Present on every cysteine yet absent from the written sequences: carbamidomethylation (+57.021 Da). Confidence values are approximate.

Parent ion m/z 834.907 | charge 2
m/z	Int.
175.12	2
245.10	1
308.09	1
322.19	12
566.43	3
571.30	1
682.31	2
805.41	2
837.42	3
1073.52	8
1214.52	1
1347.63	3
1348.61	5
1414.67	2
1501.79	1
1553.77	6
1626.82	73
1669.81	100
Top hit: DLAK(me2)DITSDTSGDFR (35%)
Neutral mass: 1667.799 Da
Assignments: 175.12 [y1]; 322.19 [y2]; 571.30 [b5]; 682.31 [y6]; 1347.63 [b13]; 1553.77 [y14]

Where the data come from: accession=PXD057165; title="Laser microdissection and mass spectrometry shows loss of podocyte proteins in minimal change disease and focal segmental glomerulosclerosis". Species of origin: Homo sapiens. Conditions of this sample: material: kidney glomeruli (laser-microdissected, FFPE biopsy); clinical group: primary focal segmental glomerulosclerosis. Digestion: trypsin. Analysis was carried out on Q Exactive.